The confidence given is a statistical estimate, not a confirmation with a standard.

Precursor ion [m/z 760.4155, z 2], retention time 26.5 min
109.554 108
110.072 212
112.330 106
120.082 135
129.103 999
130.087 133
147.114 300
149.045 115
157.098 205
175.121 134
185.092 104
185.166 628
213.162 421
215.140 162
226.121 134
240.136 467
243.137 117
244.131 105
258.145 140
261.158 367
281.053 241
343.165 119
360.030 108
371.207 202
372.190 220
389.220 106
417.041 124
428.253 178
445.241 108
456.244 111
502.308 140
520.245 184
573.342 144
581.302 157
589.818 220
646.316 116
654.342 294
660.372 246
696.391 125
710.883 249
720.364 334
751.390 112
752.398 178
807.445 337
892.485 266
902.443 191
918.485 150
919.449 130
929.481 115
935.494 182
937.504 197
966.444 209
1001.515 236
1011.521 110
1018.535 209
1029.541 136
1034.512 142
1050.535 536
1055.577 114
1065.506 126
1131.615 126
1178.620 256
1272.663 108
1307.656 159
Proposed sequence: VLEKDQFSALQNK (secure)
Modifications: none
Theoretical neutral mass: 1518.8042 Da
Precursor error: +8.0 ppm
Explained intensity: 58%
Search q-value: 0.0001
Protein: Uncharacterized mitochondrial outer membrane protein YPR098C (YPR098C, Q06089)
Order not shown by the fragments: none
Identified fragments: 147.114 y1 +K, 261.158 y2 +N, 389.220 y3 +Q, 502.308 y4 +L, 573.342 y5 +A, 660.372 y6 +S, 807.445 y7 +F, 935.494 y8 +Q, 1050.535 y9 +D, 1178.620 y10 +K, 589.818 y10++, 1307.656 y11 +E, 654.342 y11++, 710.883 y12++ +L, 213.162 b2 +VL, 1018.535 b9, 1131.615 b10 +L, 129.103 y1-H2O, 130.087 y1-NH3, 244.131 y2-NH3, 371.207 y3-H2O, 372.190 y3-NH3, 918.485 y8-NH3, 581.302 y10-NH3++, 929.481 b8-H2O, 1001.515 b9-NH3, 185.166 a2, 215.140 int. LE-CO, 243.137 int. LE, 120.082 immonium F

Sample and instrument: The sample was sourced from Saccharomyces cerevisiae. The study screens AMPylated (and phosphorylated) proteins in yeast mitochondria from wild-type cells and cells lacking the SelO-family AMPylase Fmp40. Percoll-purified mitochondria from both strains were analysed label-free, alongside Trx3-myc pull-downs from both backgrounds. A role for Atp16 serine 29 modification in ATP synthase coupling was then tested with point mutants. Sample conditions: material: mitochondria; genotype: fmp40 deletion; method: Orbitrap Exploris 480, DDA positive mode. Proteins were digested with trypsin. The experiment used HCD for fragmentation.